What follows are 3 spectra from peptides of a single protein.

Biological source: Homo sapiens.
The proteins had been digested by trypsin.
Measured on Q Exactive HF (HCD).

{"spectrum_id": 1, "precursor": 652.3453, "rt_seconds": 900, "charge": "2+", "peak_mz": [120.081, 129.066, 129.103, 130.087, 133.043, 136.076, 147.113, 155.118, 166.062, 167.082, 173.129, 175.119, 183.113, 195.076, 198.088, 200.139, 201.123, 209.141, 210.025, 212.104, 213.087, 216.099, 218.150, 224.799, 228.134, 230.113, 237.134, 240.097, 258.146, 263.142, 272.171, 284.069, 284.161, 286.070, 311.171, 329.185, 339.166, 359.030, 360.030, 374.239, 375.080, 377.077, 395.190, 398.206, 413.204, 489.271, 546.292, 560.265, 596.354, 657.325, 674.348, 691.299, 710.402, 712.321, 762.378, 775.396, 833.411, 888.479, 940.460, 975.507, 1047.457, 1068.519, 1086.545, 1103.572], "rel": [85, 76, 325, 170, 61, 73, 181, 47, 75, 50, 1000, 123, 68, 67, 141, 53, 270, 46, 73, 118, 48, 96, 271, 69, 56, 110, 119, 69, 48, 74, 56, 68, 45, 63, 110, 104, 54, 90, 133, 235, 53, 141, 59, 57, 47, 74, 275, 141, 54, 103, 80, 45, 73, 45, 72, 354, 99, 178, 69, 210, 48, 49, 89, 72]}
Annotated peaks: 147.113 y1 +K, 218.150 y2 +A, 374.239 y4 +GV, 489.271 y5 +D, 546.292 y6 +G, 674.348 y7 +Q, 775.396 y8 +T, 888.479 y9 +L, 975.507 y10 +S, 1103.572 y11 +Q, 201.123 b2 +TV, 329.185 b3 +Q, 1086.545 b11, 129.103 y1-18, 130.087 y1-17, 200.139 y2-18, 657.325 y7-17, 183.113 b2-18, 311.171 b3-18, 398.206 b4-18, 173.129 a2, 198.088 internal QS-18, 212.104 internal TQ-18, 216.099 internal QS, 228.134 internal VQ, 230.113 internal TQ
Possible sequences: {"TVQSLTQGDGVAK": "99%"}

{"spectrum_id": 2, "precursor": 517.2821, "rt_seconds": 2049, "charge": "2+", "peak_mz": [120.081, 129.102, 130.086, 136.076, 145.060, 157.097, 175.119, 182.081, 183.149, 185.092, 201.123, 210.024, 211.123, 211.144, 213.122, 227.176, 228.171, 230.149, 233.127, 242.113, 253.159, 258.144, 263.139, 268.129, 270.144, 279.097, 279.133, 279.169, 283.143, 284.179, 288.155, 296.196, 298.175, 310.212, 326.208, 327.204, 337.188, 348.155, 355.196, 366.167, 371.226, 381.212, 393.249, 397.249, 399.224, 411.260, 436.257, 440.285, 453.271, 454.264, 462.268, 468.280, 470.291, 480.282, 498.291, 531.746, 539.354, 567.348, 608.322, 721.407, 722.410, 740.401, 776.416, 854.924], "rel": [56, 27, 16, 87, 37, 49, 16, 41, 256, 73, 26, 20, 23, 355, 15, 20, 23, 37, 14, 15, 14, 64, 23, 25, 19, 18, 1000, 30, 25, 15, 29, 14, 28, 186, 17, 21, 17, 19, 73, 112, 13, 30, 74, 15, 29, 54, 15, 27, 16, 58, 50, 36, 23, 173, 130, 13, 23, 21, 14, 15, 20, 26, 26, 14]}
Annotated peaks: 182.081 y1 +Y, 279.133 y2 +P, 366.167 y3 +S, 776.416 y7, 145.060 b2 +SG, 258.144 b3 +I, 355.196 b4 +P, 468.280 b5 +I, 567.348 b6 +V, 348.155 y3-18, 337.188 b4-18, 230.149 a3, 327.204 a4, 440.285 a5, 539.354 a6, 157.097 internal SP-28, 183.149 internal IP-28, 185.092 internal SP, 201.123 internal VT, 211.144 internal IP, 270.144 internal VTS-18, 288.155 internal VTS, 310.212 internal PIV, 411.260 internal PIVT, 498.291 internal PIVTS, 136.076 imm. Y
Possible sequences: {"SGIPIVTSPY": "99%"}

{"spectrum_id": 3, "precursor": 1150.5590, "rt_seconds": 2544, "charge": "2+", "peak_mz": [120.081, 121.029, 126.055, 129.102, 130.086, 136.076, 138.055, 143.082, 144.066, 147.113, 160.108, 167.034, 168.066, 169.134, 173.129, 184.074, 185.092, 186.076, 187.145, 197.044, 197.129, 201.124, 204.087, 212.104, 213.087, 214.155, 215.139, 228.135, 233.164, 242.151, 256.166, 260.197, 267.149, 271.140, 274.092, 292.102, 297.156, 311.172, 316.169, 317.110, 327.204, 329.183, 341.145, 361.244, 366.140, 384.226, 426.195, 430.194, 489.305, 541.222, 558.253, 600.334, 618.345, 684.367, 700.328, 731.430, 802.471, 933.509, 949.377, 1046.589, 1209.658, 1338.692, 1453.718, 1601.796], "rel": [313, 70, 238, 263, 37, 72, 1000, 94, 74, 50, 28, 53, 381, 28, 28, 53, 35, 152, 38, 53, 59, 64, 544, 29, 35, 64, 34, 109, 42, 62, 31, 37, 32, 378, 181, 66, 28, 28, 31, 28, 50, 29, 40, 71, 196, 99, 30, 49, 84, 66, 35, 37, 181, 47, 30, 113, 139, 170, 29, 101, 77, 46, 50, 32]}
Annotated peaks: 147.113 y1 +K, 260.197 y2 +I, 361.244 y3 +T, 489.305 y4 +Q, 618.345 y5 +E, 731.430 y6 +I, 802.471 y7 +A, 933.509 y8 +M, 1046.589 y9 +I, 1209.658 y10 +Y, 1338.692 y11 +E, 1453.718 y12 +D, 143.082 b1 +(+43.01)-V, 271.140 b2 +Q, 384.226 b3 +L, 700.328 b6 +SND, 129.102 y1-18, 130.086 y1-17, 600.334 y5-18, 311.172 internal QLS-18, 316.169 internal IMA, 317.110 internal SND, 329.183 internal QLS, 430.194 internal LSND, 120.081 imm. F, 136.076 imm. Y
Possible sequences: {"(+43.01)-VQLSNDFDEYIMAIEQTIK": "90%"}

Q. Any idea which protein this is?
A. Complement C3 (C3, P01024).